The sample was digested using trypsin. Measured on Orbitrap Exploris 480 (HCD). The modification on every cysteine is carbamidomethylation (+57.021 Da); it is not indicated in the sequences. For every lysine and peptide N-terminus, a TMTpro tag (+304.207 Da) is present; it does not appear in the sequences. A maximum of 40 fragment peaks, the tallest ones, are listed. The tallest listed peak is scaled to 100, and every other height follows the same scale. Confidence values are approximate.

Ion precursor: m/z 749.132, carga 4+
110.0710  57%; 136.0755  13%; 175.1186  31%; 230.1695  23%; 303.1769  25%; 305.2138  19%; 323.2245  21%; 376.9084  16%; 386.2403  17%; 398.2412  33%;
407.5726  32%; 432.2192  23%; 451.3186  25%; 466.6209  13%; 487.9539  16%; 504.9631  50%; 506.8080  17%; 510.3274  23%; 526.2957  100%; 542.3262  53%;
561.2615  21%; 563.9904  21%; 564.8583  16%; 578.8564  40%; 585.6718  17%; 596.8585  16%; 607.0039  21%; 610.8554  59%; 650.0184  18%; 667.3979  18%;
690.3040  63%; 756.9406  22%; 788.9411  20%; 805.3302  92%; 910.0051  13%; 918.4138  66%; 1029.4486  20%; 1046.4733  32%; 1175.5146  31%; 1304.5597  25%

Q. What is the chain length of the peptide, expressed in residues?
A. Peptide length = 20 residues.

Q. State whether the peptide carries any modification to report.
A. Yes, it has oxidation on M2.

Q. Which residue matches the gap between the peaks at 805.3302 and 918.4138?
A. Taking the difference yields 113.0836, in agreement with leucine or isoleucine (L/I), residue mass 113.0841.

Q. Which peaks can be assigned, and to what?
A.
175.1186: y1
303.1769: y3
432.2192: y4
561.2615: y5
690.3040: y6
805.3302: y7
918.4138: y8
1046.4733: y9
1175.5146: y10
1304.5597: y11
506.8080: b3 2+
542.3262: b4 2+
610.8554: b5 2+
407.5726: b5 3+
667.3979: b6 2+
487.9539: b7 3+
788.9411: b8 2+
526.2957: b8 3+
563.9904: b9 3+
910.0051: b10 2+
607.0039: b10 3+
650.0184: b11 3+
1029.4486: y9-NH3
110.0710: immonium H
305.2138: tag ion

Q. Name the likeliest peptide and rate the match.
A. KM[+15.9949]QAHIQDLEEQLDEEEGAR 99%

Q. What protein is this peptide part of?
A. Myosin-10 (MYH10, P35580), residues 947 to 966.

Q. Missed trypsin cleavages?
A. 1 altogether: after K1.

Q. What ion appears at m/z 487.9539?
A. That peak, m/z 487.9539, is b7 3+: the first 7 residues (KMQAHIQ), charge 3+.